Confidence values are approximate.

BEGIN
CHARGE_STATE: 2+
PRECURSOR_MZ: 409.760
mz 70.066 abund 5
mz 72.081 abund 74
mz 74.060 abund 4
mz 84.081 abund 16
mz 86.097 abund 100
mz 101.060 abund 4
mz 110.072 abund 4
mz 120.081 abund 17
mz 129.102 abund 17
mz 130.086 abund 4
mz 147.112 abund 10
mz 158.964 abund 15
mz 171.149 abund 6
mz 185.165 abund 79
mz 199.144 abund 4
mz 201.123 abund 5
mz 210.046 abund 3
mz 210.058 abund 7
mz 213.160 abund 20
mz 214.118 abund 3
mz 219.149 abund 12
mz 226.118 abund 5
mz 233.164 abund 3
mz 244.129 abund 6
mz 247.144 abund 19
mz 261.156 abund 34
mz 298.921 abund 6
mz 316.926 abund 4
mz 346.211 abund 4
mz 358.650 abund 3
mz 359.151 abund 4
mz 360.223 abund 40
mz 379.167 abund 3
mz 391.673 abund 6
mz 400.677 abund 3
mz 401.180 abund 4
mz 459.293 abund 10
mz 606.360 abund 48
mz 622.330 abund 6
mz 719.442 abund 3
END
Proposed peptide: VIFVVNK
How sure: 99%
Elemental formula: C40H67N9O9
Monoisotopic mass: 817.5062 Da
Backbone bonds with an ion: 6 of 6
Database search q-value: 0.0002
Protein: Probable transcription termination protein NusA (nusA, A0A060HPV4)
Peak identities: imm. V 72.081, imm. K-NH3 84.081, imm. L/I 86.097, imm. F 120.081, y1-H2O 129.102, y1-NH3 130.086, y1 147.112, int. VV-CO 171.149, a2 185.165, int. VV 199.144, b2 213.160, int. VN 214.118, int. FV-CO 219.149, y2-NH3 244.129, int. FV 247.144, y2 261.156, int. FVV 346.211, b3 360.223, b4 459.293, y5 606.360, y6 719.442

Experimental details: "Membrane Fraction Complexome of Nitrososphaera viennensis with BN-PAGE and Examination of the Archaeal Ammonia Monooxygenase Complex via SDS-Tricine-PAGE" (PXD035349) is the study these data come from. Species of origin: Nitrososphaera viennensis EN76. Sample details: strain: EN76; material: membrane fraction; medium: freshwater medium with ammonium chloride and pyruvate; setting: continuous bioreactor culture; extract: n-dodecyl-beta-D-maltoside solubilised membrane proteins, gel bands. Cleaved with trypsin. The instrument in this experiment was Q Exactive HF. Fragment m/z values are singly charged equivalents where a charge could be assigned, and as recorded otherwise.